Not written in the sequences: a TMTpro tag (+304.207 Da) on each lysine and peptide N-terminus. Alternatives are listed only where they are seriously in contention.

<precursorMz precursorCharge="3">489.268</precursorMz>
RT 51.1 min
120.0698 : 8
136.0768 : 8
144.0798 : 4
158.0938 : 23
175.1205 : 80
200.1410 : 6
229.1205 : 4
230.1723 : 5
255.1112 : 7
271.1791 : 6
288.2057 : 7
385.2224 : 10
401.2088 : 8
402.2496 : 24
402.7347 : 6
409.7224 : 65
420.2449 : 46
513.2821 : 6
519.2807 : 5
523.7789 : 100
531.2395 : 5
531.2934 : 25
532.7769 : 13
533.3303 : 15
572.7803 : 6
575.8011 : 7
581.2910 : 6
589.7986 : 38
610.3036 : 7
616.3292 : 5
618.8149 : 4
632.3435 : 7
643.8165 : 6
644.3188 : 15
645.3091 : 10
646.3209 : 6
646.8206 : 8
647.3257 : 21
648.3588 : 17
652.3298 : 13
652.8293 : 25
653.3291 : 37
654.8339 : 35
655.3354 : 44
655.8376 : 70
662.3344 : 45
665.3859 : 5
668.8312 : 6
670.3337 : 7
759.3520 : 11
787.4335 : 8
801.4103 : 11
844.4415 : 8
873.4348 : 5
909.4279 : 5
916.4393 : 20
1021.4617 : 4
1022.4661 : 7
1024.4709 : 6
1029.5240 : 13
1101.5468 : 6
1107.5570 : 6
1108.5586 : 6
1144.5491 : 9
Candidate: DLDRMENIR
Est. probability: 99%
Other possibilities: none found
Modified residues: only the fixed ones
Explained intensity: 59%
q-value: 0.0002
Protein: Acylamino-acid-releasing enzyme (Apeh, Q8R146)
Protein positions: 54-62
Species: Mus musculus
What each peak is: {"158.09": "y1-NH3", "175.12": "y1", "229.12": "int LD", "271.18": "y2-NH3", "288.21": "y2", "385.22": "y3-NH3", "401.21": "y6-NH3++", "402.25": "y3", "402.73": "b4++", "409.72": "y6++", "420.24": "b1", "513.28": "y4-H2O", "523.78": "y8++", "531.24": "int RMEN", "531.29": "y4", "532.78": "b6++", "533.33": "b2", "581.29": "b7-NH3++", "589.80": "b7++", "644.32": "y5-H2O", "645.31": "y5-NH3", "648.36": "b3", "662.33": "y5", "787.43": "b4-NH3", "801.41": "y6-NH3", "916.44": "y7-NH3", "1029.52": "y8-NH3"}

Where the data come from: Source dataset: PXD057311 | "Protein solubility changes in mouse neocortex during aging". Sample from Mus musculus. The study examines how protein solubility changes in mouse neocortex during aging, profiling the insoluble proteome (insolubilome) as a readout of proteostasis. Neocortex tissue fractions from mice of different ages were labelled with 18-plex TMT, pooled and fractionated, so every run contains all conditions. The sample: run type: fraction series; material: neocortex; fraction: basic pH fraction 42. The proteins underwent trypsin digestion. The fragmentation method was HCD, and the measurements were made on Orbitrap Exploris 480.